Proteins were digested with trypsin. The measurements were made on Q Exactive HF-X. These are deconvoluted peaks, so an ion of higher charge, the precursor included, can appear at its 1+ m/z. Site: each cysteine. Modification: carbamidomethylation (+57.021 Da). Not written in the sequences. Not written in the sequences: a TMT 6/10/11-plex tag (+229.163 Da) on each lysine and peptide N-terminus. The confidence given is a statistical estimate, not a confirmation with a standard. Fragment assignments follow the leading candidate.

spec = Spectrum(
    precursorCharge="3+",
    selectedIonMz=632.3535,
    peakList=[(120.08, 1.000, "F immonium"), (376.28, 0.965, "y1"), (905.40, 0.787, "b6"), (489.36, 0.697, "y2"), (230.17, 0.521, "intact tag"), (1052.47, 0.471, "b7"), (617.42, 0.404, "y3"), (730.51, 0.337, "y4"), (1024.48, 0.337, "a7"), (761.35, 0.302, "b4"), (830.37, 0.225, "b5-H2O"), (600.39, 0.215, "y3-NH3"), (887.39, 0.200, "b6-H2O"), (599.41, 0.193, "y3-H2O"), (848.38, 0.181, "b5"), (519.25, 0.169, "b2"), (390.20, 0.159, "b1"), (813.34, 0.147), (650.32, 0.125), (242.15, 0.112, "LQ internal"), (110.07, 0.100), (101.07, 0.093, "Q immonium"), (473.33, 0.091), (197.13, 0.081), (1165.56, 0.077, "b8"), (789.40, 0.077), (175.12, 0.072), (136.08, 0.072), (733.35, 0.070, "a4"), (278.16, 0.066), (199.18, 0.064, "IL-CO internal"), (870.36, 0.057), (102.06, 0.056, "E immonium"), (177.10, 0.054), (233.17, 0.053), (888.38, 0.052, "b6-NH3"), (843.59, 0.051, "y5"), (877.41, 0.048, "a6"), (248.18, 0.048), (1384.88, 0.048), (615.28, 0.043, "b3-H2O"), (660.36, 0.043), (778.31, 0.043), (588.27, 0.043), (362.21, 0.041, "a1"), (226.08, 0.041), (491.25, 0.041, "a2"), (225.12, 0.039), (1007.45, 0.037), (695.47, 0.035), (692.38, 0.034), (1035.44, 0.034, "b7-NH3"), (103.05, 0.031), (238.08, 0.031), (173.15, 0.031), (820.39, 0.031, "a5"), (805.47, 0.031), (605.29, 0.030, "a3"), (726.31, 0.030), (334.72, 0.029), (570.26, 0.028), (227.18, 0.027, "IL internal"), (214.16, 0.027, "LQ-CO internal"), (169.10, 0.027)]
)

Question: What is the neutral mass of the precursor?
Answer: Neutral mass = 3 × (m/z − 1.00728) = 1894.039 Da.

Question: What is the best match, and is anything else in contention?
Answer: CENQSGFILQLK - near certain

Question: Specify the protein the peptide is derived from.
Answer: Microtubule-associated tumor suppressor 1 (MTUS1, Q9ULD2), residues 912 to 923.

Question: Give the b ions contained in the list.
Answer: b1, b2, b4, b5, b6, b7 and b8.